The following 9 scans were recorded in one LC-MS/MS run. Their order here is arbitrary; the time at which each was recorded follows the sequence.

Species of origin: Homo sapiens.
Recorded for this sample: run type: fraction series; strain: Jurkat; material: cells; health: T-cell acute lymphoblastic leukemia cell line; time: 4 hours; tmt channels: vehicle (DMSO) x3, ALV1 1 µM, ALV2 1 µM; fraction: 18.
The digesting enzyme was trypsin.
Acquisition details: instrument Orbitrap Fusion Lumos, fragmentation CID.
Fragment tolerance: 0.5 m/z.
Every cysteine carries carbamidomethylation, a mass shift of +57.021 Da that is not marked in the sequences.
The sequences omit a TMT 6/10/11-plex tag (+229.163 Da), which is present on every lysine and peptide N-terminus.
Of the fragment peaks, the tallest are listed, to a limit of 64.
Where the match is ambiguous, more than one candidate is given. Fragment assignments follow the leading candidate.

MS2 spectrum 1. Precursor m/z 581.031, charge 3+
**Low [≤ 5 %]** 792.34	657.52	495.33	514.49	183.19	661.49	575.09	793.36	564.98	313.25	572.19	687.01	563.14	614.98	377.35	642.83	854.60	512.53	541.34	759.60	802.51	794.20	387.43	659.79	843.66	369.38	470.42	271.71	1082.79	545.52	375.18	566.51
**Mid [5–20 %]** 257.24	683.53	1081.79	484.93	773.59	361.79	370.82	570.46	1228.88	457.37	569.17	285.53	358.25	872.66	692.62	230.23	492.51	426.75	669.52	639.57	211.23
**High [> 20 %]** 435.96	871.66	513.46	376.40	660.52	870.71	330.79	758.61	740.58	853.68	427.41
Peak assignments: 376.40 [y1], 513.46 [y2], 257.24 [y2^2], 660.52 [y3], 330.79 [y3^2], 773.59 [y4], 387.43 [y4^2], 870.71 [y5], 435.96 [y5^2], 492.51 [y6^2], 692.62 [y10^2], 358.25 [b1], 457.37 [b2], 570.46 [b3], 657.52 [b4], 758.61 [b5], 871.66 [b6], 484.93 [b7^2], 1081.79 [b8], 1228.88 [b9], 614.98 [b9^2], 639.57 [b4-H2O], 740.58 [b5-H2O], 370.82 [b5-H2O^2], 853.68 [b6-H2O], 427.41 [b6-H2O^2 or y5-NH3^2], 683.53 [b10^2 or y10-H2O^2], 377.35 [y1 13C], 514.49 [y2 13C], 661.49 [y3 13C], 759.60 [b5 13C], 872.66 [b6 13C], 1082.79 [b8 13C]
Assignment: QVISTLPIFHK
Assignment confidence: near certain
Recorded at 145.9 min

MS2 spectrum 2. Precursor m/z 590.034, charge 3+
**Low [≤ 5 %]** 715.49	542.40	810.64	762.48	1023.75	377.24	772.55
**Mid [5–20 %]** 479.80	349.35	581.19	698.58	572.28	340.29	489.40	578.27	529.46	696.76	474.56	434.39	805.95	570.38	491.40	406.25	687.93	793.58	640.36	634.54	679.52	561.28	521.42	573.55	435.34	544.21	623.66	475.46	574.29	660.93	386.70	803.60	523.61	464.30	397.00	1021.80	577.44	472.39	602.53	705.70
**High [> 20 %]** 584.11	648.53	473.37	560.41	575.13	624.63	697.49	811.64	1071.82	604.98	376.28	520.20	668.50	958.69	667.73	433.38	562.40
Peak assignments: 376.28 [y1], 473.37 [y2], 560.41 [y3], 697.49 [y4], 349.35 [y4^2], 810.64 [y5], 472.39 [b2], 811.64 [b5], 958.69 [b6], 1071.82 [b7], 604.98 [b8^2], 648.53 [b9^2], 542.40 [y3-H2O], 679.52 [y4-H2O], 406.25 [b5^2 or y5^2], 793.58 [b5-H2O or y5-NH3], 584.11 [p-H2O^3], 377.24 [y1 13C], 474.56 [y2 13C], 561.28 [y3 13C]
Assignment: QNLLIFLHSPK
Assignment confidence: near certain
Recorded at 158.1 min

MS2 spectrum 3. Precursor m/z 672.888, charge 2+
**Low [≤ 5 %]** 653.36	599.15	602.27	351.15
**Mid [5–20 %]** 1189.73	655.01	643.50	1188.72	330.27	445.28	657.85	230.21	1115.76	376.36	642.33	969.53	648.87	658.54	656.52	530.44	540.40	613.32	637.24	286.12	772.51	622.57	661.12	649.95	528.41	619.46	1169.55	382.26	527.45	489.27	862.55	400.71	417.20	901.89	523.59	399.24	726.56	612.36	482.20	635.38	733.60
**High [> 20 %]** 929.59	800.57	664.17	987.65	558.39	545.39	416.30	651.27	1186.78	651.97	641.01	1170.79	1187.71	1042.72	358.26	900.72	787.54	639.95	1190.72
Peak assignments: 416.30 [y3], 545.39 [y4], 787.54 [y6], 900.72 [y7], 987.65 [y8], 358.26 [b1], 445.28 [b2], 558.39 [b3], 800.57 [b5], 929.59 [b6], 1042.72 [b7], 1170.79 [b8], 399.24 [y3-NH3], 527.45 [y4-H2O], 528.41 [y4-NH3], 969.53 [y8-H2O], 540.40 [b3-H2O], 653.36 [b4-H2O], 330.27 [a1], 530.44 [a3], 643.50 [a4], 772.51 [a5], 664.17 [p-H2O^2], 417.20 [y3 13C], 901.89 [y7 13C]
Assignment: QSLIEELQR
Assignment confidence: near certain
Recorded at 92.2 min

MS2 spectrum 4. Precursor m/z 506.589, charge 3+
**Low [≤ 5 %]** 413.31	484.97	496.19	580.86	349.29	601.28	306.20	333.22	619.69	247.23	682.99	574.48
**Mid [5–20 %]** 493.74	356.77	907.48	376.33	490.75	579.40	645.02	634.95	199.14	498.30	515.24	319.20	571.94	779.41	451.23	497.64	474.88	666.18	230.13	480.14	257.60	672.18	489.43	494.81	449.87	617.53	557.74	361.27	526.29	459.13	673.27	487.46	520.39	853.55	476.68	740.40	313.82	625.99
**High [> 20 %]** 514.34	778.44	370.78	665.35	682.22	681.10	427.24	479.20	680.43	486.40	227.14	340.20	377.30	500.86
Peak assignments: 319.20 [y3], 479.20 [y4], 665.35 [y5], 333.22 [y5^2], 778.44 [y6], 907.48 [y7], 377.30 [b1], 514.34 [b2], 306.20 [b3^2], 740.40 [b4], 370.78 [b4^2], 853.55 [b5], 427.24 [b5^2], 520.39 [b6^2], 493.74 [y8-H2O^2], 634.95 [b8-H2O^2], 349.29 [a1], 486.40 [a2], 500.86 [p-H2O^3], 480.14 [y4 13C], 515.24 [b2 13C], 666.18 [y5 13C], 779.41 [y6 13C]
Assignment: FHPELWCSGR
Assignment confidence: near certain
Recorded at 78.0 min

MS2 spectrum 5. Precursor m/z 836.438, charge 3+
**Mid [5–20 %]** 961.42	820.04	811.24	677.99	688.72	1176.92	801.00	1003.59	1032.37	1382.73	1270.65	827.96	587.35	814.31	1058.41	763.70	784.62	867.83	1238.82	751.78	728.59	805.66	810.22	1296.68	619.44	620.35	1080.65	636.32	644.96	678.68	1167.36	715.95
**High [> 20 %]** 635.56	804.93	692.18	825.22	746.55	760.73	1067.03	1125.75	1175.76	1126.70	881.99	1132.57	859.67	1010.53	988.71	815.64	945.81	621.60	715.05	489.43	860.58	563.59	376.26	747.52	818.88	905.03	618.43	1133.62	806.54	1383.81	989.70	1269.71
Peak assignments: 376.26 [y1], 489.43 [y2], 618.43 [y3], 746.55 [y4], 859.67 [y5], 988.71 [y6], 1125.75 [y7], 563.59 [y7^2], 1238.82 [y8], 688.72 [y9^2], 961.42 [y13^2], 587.35 [b3], 1003.59 [b6], 1132.57 [b7], 1269.71 [b8], 635.56 [b8^2], 1382.73 [b9], 692.18 [b9^2], 760.73 [b10^2], 825.22 [b11^2], 945.81 [b13^2], 619.44 [y3 13C], 860.58 [y5 13C], 989.70 [y6 13C], 1133.62 [b7 13C], 1270.65 [b8 13C]
Assignment: EVECQQEHIHELQELK
Assignment confidence: near certain
Recorded at 68.6 min

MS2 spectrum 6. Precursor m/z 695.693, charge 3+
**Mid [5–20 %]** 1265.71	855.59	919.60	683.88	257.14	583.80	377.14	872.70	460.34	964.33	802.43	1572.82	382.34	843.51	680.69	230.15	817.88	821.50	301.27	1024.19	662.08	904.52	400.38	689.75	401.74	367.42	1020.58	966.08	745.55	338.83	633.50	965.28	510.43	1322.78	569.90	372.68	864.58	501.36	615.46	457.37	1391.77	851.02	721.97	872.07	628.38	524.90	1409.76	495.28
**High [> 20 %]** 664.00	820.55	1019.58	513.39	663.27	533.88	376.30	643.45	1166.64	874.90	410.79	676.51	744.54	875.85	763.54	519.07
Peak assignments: 376.30 [y1], 513.39 [y2], 676.51 [y3], 338.83 [y3^2], 763.54 [y4], 820.55 [y5], 410.79 [y5^2], 919.60 [y6], 460.34 [y6^2], 533.88 [y7^2], 721.97 [y10^2], 843.51 [y12^2], 301.27 [b1], 400.38 [b2], 457.37 [b3], 643.45 [b4], 744.54 [b5], 904.52 [b6], 1019.58 [b7], 510.43 [b7^2], 1166.64 [b8], 583.80 [b8^2], 1265.71 [b9], 633.50 [b9^2], 1322.78 [b10], 662.08 [b10^2], 1409.76 [b11], 1572.82 [b12], 855.59 [b13^2], 524.90 [y7-H2O^2], 501.36 [b7-H2O^2], 1391.77 [b11-H2O], 615.46 [a4], 382.34 [b2-H2O or y4^2], 689.75 [p-H2O^3], 377.14 [y1 13C], 821.50 [y5 13C], 1020.58 [b7 13C]
Assignment: AVGWTCDFVGSYHK
Assignment confidence: near certain
Recorded at 119.8 min

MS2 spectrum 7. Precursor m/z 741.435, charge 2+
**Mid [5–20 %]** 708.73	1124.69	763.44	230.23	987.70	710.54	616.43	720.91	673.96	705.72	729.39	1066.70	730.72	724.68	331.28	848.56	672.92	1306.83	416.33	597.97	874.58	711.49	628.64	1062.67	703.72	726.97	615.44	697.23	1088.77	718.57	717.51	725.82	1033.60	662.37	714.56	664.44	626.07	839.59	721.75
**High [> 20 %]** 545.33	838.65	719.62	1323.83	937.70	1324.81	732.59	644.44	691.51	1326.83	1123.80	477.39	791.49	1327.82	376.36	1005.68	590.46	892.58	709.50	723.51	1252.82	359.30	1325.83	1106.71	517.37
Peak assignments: 376.36 [y1], 477.39 [y2], 590.46 [y3], 691.51 [y4], 838.65 [y5], 937.70 [y6], 1066.70 [y7], 1123.80 [y8], 359.30 [b1], 416.33 [b2], 545.33 [b3], 644.44 [b4], 791.49 [b5], 892.58 [b6], 1005.68 [b7], 1106.71 [b8], 874.58 [b6-H2O], 987.70 [b7-H2O], 1088.77 [b8-H2O], 331.28 [a1], 517.37 [a3], 616.43 [a4], 732.59 [p-H2O^2], 839.59 [y5 13C], 1124.69 [y8 13C]
Assignment: EGEVFTLTK
Assignment confidence: near certain
Recorded at 106.2 min

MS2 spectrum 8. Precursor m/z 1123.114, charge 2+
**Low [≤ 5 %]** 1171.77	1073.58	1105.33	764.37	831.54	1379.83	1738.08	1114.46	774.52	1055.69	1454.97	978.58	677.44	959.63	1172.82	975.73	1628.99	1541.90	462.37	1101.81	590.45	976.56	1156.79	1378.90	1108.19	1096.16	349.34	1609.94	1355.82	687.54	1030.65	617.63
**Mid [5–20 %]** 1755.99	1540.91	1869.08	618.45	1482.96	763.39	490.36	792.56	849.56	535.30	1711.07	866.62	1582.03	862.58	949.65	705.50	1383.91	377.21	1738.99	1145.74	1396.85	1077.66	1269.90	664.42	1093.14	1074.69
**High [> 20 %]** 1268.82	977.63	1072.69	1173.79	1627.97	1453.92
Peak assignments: 535.30 [y4], 664.42 [y5], 763.39 [y6], 862.58 [y7], 975.73 [y8], 1072.69 [y9], 1171.77 [y10], 1268.82 [y11], 1396.85 [y12], 1453.92 [y13], 1540.91 [y14], 1627.97 [y15], 1755.99 [y16], 1869.08 [y17], 377.21 [b1], 490.36 [b2], 618.45 [b3], 705.50 [b4], 792.56 [b5], 849.56 [b6], 977.63 [b7], 1074.69 [b8], 1173.79 [b9], 1383.91 [b11], 1482.96 [b12], 1582.03 [b13], 1711.07 [b14], 1055.69 [y9-NH3], 1378.90 [y12-H2O], 1379.83 [y12-NH3], 1609.94 [y15-H2O], 1738.08 [y16-H2O], 1738.99 [y16-NH3], 687.54 [b4-H2O], 774.52 [b5-H2O], 831.54 [b6-H2O], 959.63 [b7-H2O], 1156.79 [b9-NH3], 349.34 [a1], 462.37 [a2], 590.45 [a3], 677.44 [a4], 949.65 [a7], 1145.74 [a9], 764.37 [y6 13C], 978.58 [b7 13C], 1073.58 [y9 13C], 1172.82 [y10 13C], 1269.90 [y11 13C], 1541.90 [y14 13C], 1628.99 [y15 13C]
Assignment: FIQSSGQPVPLVVESCIR
Assignment confidence: near certain
Recorded at 175.6 min

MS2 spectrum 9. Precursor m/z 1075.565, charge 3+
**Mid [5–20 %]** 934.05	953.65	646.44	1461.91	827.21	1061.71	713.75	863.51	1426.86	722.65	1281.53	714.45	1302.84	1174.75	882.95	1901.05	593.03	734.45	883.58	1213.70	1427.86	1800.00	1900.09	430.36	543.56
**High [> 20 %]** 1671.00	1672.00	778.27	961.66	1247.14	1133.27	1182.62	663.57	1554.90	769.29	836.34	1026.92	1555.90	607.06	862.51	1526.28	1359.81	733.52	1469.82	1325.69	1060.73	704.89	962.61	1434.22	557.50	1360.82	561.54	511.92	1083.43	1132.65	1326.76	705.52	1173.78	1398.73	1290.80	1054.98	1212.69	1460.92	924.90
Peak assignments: 430.36 [y4], 646.44 [y6], 733.52 [y7], 862.51 [y8], 961.66 [y9], 1060.73 [y10], 1173.78 [y11], 1302.84 [y12], 1359.81 [y13], 1671.00 [y16], 836.34 [y16^2], 1900.09 [y18], 953.65 [b7], 557.50 [b8^2], 1212.69 [b9], 607.06 [b9^2], 1325.69 [b10], 663.57 [b10^2], 1426.86 [b11], 1554.90 [b12], 778.27 [b12^2], 882.95 [b14^2], 1026.92 [b17^2], 1083.43 [b18^2], 1132.65 [b19^2], 1182.62 [b20^2], 1247.14 [b21^2], 1434.22 [b25^2], 1526.28 [b27^2], 1281.53 [b22-H2O^2], 734.45 [y7 13C], 863.51 [y8 13C], 962.61 [y9 13C], 1061.71 [y10 13C], 1174.75 [y11 13C], 1213.70 [b9 13C], 1326.76 [b10 13C], 1360.82 [y13 13C], 1427.86 [b11 13C], 1555.90 [b12 13C], 1672.00 [y16 13C], 1901.05 [y18 13C]
Assignment: GHLNSTNCVITQPLTGELVVESSEAAIR
Assignment confidence: near certain
Recorded at 163.6 min